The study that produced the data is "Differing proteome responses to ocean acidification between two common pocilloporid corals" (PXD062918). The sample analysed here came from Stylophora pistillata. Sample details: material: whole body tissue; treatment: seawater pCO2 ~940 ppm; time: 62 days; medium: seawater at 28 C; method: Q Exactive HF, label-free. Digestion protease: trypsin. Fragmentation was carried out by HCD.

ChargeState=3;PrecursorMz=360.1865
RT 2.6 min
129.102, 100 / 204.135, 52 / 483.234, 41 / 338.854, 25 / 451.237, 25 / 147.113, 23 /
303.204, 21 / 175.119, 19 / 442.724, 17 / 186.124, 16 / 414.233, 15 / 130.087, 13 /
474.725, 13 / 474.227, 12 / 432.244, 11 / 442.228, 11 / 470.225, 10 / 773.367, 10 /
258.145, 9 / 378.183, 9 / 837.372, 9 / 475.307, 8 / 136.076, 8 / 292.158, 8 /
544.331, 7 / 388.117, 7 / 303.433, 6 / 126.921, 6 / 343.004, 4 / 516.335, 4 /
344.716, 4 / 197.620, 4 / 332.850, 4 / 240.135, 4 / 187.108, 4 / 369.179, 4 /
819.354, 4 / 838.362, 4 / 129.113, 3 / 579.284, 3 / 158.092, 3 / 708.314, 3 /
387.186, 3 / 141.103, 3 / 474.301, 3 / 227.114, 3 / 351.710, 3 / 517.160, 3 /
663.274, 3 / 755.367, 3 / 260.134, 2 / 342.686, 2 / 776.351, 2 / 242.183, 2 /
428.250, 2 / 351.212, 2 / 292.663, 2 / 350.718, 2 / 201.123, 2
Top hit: LKEEM[+15.9949]EVGK
Assignment confidence: confident, 99%
Chemical formula: C45H79N11O17S
Calculated monoisotopic mass: 1077.5376 Da
Error: +0.1 ppm
Share of listed intensity explained: 67%
Residues whose order the peaks leave open: none
What each peak is:
147.11	y1 +K
204.14	y2 +G
303.20	y3 +V
432.24	y4 +E
579.28	y5 +M[+15.9949]
708.31	y6 +E
837.37	y7 +E
483.23	y8^2+ +K
242.18	b2 +LK
776.35	b6
129.10	y1-H2O
130.09	y1-NH3
186.12	y2-H2O
187.11	y2-NH3
414.23	y4-H2O
773.37	y7-CH4SO
819.35	y7-H2O
451.24	y8-CH4SO^2+
474.23	y8-H2O^2+
474.73	y8-NH3^2+
338.85	parent-CH4SO^3+
369.18	int(KEE-H2O)
387.19	int(KEE)